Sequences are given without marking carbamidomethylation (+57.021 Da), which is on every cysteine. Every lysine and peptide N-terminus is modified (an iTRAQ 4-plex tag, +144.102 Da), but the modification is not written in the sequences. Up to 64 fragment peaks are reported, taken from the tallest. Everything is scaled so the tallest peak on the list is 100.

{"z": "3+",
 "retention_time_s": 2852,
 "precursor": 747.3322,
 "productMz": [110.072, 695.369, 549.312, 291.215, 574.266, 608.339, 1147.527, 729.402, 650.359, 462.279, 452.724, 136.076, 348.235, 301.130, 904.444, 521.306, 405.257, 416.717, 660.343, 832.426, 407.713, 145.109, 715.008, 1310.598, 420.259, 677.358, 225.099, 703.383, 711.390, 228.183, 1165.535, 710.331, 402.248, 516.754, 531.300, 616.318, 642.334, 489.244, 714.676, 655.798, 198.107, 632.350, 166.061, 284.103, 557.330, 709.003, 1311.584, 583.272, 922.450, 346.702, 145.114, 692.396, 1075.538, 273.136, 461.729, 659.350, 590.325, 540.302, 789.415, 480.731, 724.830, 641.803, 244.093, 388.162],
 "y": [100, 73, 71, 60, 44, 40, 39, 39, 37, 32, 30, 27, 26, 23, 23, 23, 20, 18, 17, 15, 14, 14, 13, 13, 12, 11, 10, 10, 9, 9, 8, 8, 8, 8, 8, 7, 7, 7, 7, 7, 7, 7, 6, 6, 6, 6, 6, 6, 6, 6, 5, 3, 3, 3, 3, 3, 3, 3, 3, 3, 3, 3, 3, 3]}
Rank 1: RQQYS(+79.97)DQDYHSSTEK (confidence 0.99)
Modifications: phosphorylation on S5
Molecular formula: C85[13C]6H139N26[15N]2O36P
Precursor error: -1.7 ppm
Matched intensity: 63%
Cleavages seen: 7 of 14
From protein: Tight junction protein 2 (Tjp2, Q9Z0U1)
Species: Mus musculus
Measured neutral mass: 2238.975 Da
Residues the ladder does not order: R1-Q3, Y4-Y9
Annotation: Imm-H 110.072; Imm-Y 136.076; intact tag 145.109; internal HS 225.099; internal DQ 244.093; internal YH-CO 273.136; y1+ 291.215; internal YH 301.130; internal YHS 388.162; y2-H2O+ 402.248; y6-H2O++ 407.713; y6++ 416.717; y2+ 420.259; b6-H3PO4++ 452.724; y7-H2O++ 489.244; b7-H3PO4++ 516.754; y3+ 521.306; b3-NH3+ 540.302; b3+ 557.330; b8-H3PO4++ 574.266; y4-H2O+ 590.325; y4+ 608.339; b9-H3PO4++ 655.798; y5-H2O+ 677.358; y5+ 695.369; precursor-H3PO4+++ 714.676; precursor-H3PO4+++ M+1 715.008; b5-H3PO4+ 789.415; y6+ 832.426; b6-H3PO4+ 904.444; b8-H3PO4+ 1147.527; b9-H3PO4+ 1310.598

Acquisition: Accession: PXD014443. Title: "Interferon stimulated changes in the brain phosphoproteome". The sample derives from Mus musculus. Experimental condition: material: primary astrocytes; extract: singly phosphorylated peptides; fraction: 2. Enzyme used for proteolysis: trypsin. The mass spectrometer was Q Exactive.